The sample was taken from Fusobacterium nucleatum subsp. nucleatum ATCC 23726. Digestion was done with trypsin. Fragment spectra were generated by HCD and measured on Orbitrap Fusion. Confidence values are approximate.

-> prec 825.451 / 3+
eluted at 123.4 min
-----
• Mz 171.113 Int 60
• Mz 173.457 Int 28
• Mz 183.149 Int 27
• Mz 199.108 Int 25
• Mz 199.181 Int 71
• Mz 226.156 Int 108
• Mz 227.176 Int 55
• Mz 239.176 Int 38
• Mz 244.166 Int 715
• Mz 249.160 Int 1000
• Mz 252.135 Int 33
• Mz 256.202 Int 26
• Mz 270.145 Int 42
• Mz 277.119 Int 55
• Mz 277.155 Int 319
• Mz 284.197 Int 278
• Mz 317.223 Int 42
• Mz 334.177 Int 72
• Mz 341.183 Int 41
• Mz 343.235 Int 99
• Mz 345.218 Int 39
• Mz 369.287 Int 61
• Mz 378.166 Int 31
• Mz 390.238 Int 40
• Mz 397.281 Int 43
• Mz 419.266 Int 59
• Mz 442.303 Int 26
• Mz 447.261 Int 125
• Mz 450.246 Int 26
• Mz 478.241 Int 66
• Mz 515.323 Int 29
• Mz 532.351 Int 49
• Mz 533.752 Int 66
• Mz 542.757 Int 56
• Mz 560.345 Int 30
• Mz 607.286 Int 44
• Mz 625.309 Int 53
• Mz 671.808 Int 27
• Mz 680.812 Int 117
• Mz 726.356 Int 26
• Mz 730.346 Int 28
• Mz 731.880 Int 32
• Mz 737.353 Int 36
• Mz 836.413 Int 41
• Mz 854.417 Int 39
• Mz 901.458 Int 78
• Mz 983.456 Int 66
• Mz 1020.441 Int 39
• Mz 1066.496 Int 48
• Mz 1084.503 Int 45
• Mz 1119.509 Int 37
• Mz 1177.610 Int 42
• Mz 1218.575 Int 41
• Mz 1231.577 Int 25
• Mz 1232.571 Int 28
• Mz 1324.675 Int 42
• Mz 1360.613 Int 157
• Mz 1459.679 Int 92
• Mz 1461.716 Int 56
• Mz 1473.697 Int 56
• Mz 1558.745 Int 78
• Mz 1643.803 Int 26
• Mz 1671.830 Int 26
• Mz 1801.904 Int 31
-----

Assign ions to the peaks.
y2 at 244.166, y3 at 343.235, y4 at 442.303, y10 at 1177.610, y11 at 1324.675, y16 at 1801.904, y16²⁺ at 901.458, b2 at 277.155, b3 at 390.238, b4 at 447.261, b5 at 560.345, y2-H2O at 226.156, a2 at 249.160, a4 at 419.266, a5 at 532.351, internal LG at 171.113, internal PT at 199.108, internal IL-CO at 199.181, internal IL at 227.176, internal PTA-H2O at 252.135, internal PTA at 270.145, internal FE at 277.119, internal ILG at 284.197, internal PTAA at 341.183, internal ETF at 378.166, internal ILGI at 397.281, internal PTAAH at 478.241, internal PTAAHF at 625.309

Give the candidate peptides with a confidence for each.
YILGILPTAAHFTQETFEVVPK
Probability correct: 0.99
Also possible: none found